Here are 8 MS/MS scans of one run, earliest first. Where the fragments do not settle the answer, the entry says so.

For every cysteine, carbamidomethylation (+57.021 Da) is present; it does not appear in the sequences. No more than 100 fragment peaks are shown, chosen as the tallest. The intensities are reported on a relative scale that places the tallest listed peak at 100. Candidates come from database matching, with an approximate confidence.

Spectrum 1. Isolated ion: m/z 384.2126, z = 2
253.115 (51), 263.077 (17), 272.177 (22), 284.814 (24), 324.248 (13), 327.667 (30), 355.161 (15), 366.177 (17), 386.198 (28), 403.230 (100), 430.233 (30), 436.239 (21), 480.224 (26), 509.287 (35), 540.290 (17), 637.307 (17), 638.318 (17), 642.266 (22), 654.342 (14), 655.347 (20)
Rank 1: HVAGDIR (confidence 0.70)
Measured neutral mass: 766.411 Da
Fragment matches: 403.230 y3 | 480.224 b5 | 386.198 y3-NH3

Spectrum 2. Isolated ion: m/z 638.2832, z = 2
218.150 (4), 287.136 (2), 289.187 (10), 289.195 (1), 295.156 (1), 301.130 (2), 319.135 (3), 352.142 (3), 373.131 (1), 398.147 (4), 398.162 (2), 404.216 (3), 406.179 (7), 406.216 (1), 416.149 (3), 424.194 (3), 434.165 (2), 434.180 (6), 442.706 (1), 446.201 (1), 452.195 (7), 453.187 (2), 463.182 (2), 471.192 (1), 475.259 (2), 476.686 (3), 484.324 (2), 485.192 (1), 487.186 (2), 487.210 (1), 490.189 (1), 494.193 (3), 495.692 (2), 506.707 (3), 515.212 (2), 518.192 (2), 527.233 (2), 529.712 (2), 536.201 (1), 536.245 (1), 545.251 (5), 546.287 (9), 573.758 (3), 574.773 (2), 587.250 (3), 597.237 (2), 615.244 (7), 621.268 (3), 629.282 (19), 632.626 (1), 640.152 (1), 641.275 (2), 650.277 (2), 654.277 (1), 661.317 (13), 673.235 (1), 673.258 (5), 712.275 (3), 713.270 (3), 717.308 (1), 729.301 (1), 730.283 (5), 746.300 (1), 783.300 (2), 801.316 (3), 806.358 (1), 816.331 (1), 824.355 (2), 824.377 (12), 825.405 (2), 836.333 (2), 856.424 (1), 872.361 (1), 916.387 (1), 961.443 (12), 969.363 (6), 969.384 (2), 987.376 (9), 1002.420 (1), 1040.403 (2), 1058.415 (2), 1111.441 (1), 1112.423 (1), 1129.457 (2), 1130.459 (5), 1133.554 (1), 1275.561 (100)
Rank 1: EGGAHYDAADAAK (confidence 0.99)
Molecular formula: C53H78N16O21
Monoisotopic mass: 1274.5527 Da
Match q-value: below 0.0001
Source protein: Carboxymethylenebutenolidase (CCNA_03874, A0A0H3CEA0)
Measured neutral mass: 1274.552 Da
Order not fixed by the main ion series: G3-A4
Fragment matches: 218.150 y2 | 289.187 y3 | 404.216 y4 | 475.259 y5 | 546.287 y6 | 661.317 y7 | 824.377 y8 | 961.443 y9 | 545.251 y11^2 | 573.758 y12^2 | 452.195 b5 | 615.244 b6 | 730.283 b7 | 801.316 b8 | 872.361 b9 | 987.376 b10 | 494.193 b10^2 | 1058.415 b11 | 529.712 b11^2 | 1129.457 b12 | 806.358 y8-H2O | 536.245 y11-H2O^2 | 434.180 b5-H2O | 597.237 b6-H2O | 712.275 b7-H2O | 783.300 b8-H2O | 969.363 b10-H2O | 485.192 b10-H2O^2 | 1040.403 b11-H2O | 1111.441 b12-H2O | 424.194 a5 | 629.282 parent-H2O^2 | 1275.561 parent | 301.130 HY internal

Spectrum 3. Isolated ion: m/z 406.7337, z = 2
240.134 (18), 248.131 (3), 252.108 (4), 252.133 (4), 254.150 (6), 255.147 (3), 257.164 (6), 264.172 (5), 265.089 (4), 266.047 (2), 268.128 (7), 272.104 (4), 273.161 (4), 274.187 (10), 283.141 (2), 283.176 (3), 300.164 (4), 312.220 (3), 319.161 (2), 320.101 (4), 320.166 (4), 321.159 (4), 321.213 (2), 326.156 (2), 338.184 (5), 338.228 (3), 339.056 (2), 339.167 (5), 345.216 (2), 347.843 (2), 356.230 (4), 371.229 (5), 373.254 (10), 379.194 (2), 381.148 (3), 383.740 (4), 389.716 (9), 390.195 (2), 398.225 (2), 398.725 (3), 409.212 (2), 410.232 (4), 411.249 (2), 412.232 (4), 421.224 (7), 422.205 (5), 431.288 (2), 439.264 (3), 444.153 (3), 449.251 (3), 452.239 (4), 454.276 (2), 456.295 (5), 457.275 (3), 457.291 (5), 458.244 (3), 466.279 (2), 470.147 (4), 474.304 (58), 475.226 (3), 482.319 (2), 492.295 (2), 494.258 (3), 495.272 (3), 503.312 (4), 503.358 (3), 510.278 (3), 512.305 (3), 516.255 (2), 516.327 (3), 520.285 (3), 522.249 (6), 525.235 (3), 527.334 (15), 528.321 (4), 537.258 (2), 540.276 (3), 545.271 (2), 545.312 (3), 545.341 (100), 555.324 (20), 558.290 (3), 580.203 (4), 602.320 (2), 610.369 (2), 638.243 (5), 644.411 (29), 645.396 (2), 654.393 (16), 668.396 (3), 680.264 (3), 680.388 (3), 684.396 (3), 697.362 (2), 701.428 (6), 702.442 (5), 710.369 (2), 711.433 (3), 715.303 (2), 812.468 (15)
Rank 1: (pyro)-QGVATVVR (confidence 0.99)
Molecular formula: C35H61N11O11
Monoisotopic mass: 811.4552 Da
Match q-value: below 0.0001
Source protein: Large ribosomal subunit protein uL2 (rplB, B8H4D7)
Measured neutral mass: 811.453 Da
Order not fixed by the main ion series: V7-R8
Fragment matches: 274.187 y2 | 373.254 y3 | 474.304 y4 | 545.341 y5 | 644.411 y6 | 701.428 y7 | 268.128 b3 | 339.167 b4 | 257.164 y2-NH3 | 356.230 y3-NH3 | 456.295 y4-H2O | 457.275 y4-NH3 | 527.334 y5-H2O | 528.321 y5-NH3 | 264.172 y5-H2O^2 | 684.396 y7-NH3 | 321.159 b4-H2O | 422.205 b5-H2O | 522.249 b6-NH3 | 240.134 a3 | 398.225 parent-NH3^2 | 812.468 parent | 371.229 VATV internal

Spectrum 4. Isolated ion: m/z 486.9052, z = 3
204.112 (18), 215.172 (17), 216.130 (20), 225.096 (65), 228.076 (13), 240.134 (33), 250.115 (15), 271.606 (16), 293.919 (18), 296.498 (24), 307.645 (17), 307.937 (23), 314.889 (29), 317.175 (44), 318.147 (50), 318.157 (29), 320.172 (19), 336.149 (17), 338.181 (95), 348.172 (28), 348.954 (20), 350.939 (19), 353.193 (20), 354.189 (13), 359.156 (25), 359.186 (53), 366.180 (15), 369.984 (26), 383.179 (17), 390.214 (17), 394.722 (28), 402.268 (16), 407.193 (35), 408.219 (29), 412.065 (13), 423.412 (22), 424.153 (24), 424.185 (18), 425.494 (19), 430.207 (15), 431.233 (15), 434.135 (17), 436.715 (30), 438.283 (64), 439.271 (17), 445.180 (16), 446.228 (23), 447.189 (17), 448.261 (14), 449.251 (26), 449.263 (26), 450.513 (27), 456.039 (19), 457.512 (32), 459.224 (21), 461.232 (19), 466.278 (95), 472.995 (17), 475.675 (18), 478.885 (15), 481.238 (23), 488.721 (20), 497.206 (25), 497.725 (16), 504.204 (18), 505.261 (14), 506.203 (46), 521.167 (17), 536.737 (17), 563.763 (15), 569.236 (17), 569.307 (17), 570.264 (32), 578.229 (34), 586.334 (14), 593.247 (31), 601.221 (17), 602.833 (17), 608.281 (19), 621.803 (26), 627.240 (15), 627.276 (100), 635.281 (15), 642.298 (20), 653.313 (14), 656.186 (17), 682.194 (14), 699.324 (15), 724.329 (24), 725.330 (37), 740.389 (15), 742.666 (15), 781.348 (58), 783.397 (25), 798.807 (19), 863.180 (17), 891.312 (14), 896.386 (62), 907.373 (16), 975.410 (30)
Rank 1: KSHIPDGPGYMEK (confidence 0.99)
Molecular formula: C64H99N17O20S
Monoisotopic mass: 1457.6973 Da
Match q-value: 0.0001
Source protein: N-carbamoylputrescine amidase (CCNA_00212, A0A0H3C689)
Measured neutral mass: 1457.694 Da
Order not fixed by the main ion series: K1-S2, M11-K13
Fragment matches: 407.193 y3 | 570.264 y4 | 627.276 y5 | 724.329 y6 | 781.348 y7 | 896.386 y8 | 216.130 b2 | 353.193 b3 | 466.278 b4 | 975.410 y9-H2O | 448.261 b4-H2O | 449.251 b4-NH3 | 359.186 b7-H2O^2 | 436.715 b9-NH3^2 | 438.283 a4 | 481.238 parent-NH3^3 | 320.172 SHI-H2O internal | 338.181 SHI internal | 424.153 YME internal

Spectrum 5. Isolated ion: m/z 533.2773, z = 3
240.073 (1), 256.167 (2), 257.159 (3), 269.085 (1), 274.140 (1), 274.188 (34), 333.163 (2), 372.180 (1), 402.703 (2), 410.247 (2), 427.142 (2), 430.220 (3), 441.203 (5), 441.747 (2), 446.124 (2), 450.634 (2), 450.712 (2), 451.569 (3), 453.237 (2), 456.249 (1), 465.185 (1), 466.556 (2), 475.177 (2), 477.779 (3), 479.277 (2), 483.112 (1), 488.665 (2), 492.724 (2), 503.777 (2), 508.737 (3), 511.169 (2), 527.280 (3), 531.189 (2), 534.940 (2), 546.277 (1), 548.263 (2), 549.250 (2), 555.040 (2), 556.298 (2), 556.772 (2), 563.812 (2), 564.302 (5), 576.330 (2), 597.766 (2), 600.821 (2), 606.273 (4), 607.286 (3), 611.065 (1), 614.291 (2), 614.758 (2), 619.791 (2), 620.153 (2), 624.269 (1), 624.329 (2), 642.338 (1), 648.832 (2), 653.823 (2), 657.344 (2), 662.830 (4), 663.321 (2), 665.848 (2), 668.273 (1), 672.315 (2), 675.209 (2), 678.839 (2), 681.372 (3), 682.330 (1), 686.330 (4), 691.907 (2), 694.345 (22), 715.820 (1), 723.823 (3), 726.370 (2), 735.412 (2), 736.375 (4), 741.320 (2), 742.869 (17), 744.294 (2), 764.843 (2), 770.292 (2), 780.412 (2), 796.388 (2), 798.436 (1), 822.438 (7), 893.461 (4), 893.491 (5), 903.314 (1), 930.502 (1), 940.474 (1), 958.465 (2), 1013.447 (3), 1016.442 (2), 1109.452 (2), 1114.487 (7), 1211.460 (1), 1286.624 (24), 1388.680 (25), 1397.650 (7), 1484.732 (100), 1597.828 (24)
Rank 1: IPTCGDRPAQLDVR (confidence 0.99)
Molecular formula: C66H112N22O22S
Monoisotopic mass: 1596.8042 Da
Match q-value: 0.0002
Source protein: Xanthine dehydrogenase large subunit (CCNA_02701, A0A0H3CAI4)
Measured neutral mass: 1596.810 Da
Order not fixed by the main ion series: G5-D6, P8-D12, V13-R14
Fragment matches: 274.188 y2 | 798.436 y7 | 477.779 y8^2 | 563.812 y10^2 | 1286.624 y11 | 694.345 y12^2 | 1484.732 y13 | 742.869 y13^2 | 662.830 b12^2 | 257.159 y2-NH3 | 653.823 b12-H2O^2 | 527.280 parent-H2O^3 | 456.249 QLDV internal | 531.189 PTCGD internal

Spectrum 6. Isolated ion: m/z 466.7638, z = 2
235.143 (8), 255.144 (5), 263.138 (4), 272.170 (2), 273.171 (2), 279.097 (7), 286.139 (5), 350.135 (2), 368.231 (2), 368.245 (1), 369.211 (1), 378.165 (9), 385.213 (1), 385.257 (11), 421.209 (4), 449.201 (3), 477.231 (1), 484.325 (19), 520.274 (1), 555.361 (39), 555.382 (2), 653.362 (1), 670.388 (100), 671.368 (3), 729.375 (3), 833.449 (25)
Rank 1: VYDAVIPR (confidence 0.99)
Molecular formula: C43H69N11O12
Monoisotopic mass: 931.5127 Da
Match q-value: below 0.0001
Source protein: Chromosome partitioning protein ParA (parA, B8GW31)
Measured neutral mass: 931.513 Da
Order not fixed by the main ion series: P7-R8
Fragment matches: 272.170 y2 | 385.257 y3 | 484.325 y4 | 555.361 y5 | 670.388 y6 | 833.449 y7 | 263.138 b2 | 378.165 b3 | 449.201 b4 | 255.144 y2-NH3 | 368.231 y3-NH3 | 653.362 y6-NH3 | 235.143 a2 | 421.209 a4 | 279.097 YD internal | 286.139 DAV internal | 350.135 YDA internal

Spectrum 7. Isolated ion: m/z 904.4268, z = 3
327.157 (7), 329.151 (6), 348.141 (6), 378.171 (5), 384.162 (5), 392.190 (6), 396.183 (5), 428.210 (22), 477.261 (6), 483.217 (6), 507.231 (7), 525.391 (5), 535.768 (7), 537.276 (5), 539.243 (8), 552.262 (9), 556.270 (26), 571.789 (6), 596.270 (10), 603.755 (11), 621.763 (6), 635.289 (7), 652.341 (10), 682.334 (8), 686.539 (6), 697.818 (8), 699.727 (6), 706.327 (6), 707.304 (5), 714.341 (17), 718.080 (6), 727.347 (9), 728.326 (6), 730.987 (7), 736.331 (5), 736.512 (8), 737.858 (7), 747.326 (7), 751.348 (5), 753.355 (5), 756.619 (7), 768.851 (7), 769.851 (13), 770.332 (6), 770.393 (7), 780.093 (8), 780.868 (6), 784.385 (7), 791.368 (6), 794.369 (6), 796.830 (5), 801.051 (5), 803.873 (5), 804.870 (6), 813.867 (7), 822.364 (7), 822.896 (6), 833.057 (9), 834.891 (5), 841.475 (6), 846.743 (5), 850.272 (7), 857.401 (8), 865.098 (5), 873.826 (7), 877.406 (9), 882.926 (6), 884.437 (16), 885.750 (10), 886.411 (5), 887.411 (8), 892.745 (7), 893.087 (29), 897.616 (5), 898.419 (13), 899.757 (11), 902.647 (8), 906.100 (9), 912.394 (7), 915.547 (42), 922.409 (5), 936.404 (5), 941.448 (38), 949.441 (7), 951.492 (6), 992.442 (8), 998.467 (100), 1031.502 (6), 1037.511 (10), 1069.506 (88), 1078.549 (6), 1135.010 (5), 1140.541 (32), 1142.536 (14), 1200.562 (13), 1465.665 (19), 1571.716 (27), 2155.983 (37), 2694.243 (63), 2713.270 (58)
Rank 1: VDVNQGTTDVDSPTAAAAGGTMNYVTR (confidence 0.90)
Molecular formula: C111H179N33O44S
Monoisotopic mass: 2710.2504 Da
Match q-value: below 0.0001
Source protein: TonB-dependent receptor (CCNA_00210, A0A0H3C4Q2)
Measured neutral mass: 2710.259 Da
Order not fixed by the main ion series: V1-D2, V3-N4, G6-T7, T8-D11, S12-A16, N23-R27
Fragment matches: 652.341 y5 | 392.190 y6^2 | 884.437 y7 | 941.448 y8 | 998.467 y9 | 1069.506 y10 | 1140.541 y11 | 784.385 y16^2 | 2155.983 y22 | 1142.536 y23^2 | 833.057 y25^3 | 428.210 b4 | 556.270 b5 | 714.341 b7 | 1571.716 b16 | 539.243 b5-NH3 | 596.270 b6-NH3 | 912.394 b9-H2O | 898.419 parent-H2O^3

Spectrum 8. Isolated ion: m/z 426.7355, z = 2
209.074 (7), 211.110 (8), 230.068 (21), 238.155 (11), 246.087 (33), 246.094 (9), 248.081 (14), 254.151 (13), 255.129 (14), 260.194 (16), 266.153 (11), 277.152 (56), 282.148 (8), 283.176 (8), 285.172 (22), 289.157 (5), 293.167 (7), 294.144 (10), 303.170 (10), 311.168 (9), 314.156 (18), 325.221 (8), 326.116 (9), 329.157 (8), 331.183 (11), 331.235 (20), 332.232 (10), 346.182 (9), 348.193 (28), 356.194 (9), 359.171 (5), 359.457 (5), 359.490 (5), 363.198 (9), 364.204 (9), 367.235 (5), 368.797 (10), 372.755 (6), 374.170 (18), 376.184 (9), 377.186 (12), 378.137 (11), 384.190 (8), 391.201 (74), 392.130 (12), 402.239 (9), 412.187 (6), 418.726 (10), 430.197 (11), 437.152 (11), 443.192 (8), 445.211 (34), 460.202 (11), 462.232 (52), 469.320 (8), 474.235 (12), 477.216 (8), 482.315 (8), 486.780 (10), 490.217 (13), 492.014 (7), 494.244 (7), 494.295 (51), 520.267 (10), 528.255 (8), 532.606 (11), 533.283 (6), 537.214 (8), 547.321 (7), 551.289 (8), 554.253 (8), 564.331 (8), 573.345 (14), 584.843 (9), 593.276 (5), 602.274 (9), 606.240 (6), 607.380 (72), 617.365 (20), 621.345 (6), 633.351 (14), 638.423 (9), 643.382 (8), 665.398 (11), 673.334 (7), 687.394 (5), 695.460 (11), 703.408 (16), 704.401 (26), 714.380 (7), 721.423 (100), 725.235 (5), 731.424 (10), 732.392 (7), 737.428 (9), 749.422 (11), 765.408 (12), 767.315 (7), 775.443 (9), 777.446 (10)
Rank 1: MNLYAIK (confidence 0.99)
Molecular formula: C39H65N9O10S
Monoisotopic mass: 851.4575 Da
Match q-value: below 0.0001
Source protein: Transport permease protein (CCNA_03482, A0A0H3CBP8)
Measured neutral mass: 851.456 Da
Order not fixed by the main ion series: I6-K7
Fragment matches: 260.194 y2 | 331.235 y3 | 494.295 y4 | 607.380 y5 | 721.423 y6 | 246.087 b2 | 359.171 b3 | 593.276 b5 | 704.401 y6-NH3 | 331.183 a3 | 348.193 LYA internal | 462.232 NLYA internal

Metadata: Species: Caulobacter vibrioides NA1000. Sample details: strain: NA1000; material: whole cells. The proteins were cleaved with trypsin. MS used: timsTOF Pro.